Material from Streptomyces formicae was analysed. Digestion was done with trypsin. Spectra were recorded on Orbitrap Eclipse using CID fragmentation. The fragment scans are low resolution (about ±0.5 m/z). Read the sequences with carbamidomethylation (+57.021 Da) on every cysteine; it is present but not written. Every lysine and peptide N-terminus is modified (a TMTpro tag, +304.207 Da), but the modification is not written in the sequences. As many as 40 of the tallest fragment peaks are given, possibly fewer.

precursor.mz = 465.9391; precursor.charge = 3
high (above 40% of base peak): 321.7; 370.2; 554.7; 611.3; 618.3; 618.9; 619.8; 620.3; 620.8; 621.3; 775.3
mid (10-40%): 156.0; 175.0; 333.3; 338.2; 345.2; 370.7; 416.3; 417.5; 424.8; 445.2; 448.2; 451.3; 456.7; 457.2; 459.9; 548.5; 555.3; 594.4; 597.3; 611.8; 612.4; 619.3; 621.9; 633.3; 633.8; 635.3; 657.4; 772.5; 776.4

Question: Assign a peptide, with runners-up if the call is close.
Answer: YRDAAVAGIR
How sure: 0.99
Not ruled out: none close

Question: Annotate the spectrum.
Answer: 175.0 (y1), 345.2 (y3), 416.3 (y4), 657.4 (y7), 772.5 (y8), 370.2 (b3++), 554.7 (b8++), 611.3 (b9++)

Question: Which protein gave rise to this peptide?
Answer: 5-oxoprolinase (KY5_1131c, A0A291Q354), residues 39 to 48; the same sequence is also encoded elsewhere (other genes: 1).

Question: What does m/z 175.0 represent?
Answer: It is y1 at m/z 175.0: the last residue (R), charge 1+.